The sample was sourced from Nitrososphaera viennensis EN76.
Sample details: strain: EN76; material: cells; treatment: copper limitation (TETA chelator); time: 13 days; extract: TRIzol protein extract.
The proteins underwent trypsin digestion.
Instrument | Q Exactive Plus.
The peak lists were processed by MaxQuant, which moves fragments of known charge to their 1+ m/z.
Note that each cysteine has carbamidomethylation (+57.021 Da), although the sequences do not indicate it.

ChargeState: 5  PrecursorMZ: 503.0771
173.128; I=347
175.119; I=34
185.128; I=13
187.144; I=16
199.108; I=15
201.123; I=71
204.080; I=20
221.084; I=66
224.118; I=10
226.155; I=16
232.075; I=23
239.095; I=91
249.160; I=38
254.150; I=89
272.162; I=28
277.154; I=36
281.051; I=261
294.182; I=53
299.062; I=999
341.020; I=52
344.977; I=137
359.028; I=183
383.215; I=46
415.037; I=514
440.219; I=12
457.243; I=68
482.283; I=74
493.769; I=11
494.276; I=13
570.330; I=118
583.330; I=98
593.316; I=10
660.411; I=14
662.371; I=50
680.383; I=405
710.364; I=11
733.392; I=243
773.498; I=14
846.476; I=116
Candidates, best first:
  SLADGIKFSDKDASIALVPTVAHR, high, 90%
Modified residues: none
Calculated mass: 2510.3493 Da
Backbone bonds with an ion: 7 of 23
Protein's organism: Nitrososphaera viennensis
Order not shown by the fragments: S1-L2, D4-V18, A22-H23
Identified fragments:
680.383  y6
173.128  a2
583.330  y5
254.150  b3-H2O
482.283  y4
201.123  b2
662.371  y6-H2O
383.215  y3
175.119  y1
272.162  b3